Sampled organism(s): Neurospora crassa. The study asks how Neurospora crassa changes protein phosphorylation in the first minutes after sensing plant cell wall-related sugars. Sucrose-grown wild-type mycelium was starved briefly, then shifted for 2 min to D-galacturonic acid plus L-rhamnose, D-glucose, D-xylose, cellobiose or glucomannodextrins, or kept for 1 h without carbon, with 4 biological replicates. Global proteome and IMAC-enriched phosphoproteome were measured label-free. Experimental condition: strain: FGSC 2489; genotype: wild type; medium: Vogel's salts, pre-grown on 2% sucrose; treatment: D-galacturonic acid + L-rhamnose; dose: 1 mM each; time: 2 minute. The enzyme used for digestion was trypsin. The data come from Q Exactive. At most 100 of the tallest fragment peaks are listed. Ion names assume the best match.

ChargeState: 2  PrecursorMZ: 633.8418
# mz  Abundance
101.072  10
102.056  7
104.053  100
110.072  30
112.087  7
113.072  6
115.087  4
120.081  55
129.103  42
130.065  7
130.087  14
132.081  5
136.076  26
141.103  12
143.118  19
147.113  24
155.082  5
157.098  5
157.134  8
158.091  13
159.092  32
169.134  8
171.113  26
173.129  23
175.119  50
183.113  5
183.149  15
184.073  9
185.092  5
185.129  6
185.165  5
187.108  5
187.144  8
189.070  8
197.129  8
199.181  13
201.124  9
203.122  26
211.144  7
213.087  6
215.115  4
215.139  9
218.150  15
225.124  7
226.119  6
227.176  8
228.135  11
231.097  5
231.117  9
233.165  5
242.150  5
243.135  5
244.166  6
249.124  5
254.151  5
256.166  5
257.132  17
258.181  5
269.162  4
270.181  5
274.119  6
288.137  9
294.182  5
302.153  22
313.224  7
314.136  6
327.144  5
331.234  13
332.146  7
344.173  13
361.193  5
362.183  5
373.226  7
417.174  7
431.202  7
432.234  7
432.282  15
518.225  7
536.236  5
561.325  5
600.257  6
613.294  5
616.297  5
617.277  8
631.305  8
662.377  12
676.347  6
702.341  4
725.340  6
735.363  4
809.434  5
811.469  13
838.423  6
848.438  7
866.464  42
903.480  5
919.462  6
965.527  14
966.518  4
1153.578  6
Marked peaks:
mz,ion
147.113,y1 +K
218.150,y2 +A
331.234,y3 +L
432.282,y4 +T
561.325,y5 +E
662.377,y6 +T
809.434,y7 +F
866.464,y8 +G
965.527,y9 +V
171.113,b2 +LG
302.153,b3 +M
129.103,y1-H2O
130.087,y1-NH3
201.124,y2-NH3
313.224,y3-H2O
143.118,a2
288.137,int(GMV)
314.136,int(TET-H2O)
332.146,int(TET)
102.056,Imm-E
104.053,Imm-M
120.081,Imm-F
Peptide matches:
1) LGMVGFTETLAK - 99%
Modifications: none
Calculated mass: 1265.6690 Da
Precursor mass error: +0.1 ppm
Matched intensity: 41%
Backbone bonds with an ion: 10 of 11
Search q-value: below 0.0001
Protein: Peroxisomal hydratase-dehydrogenase-epimerase (fox-2, Q01373)
Species: Neurospora crassa
Order not shown by the fragments: L1-G2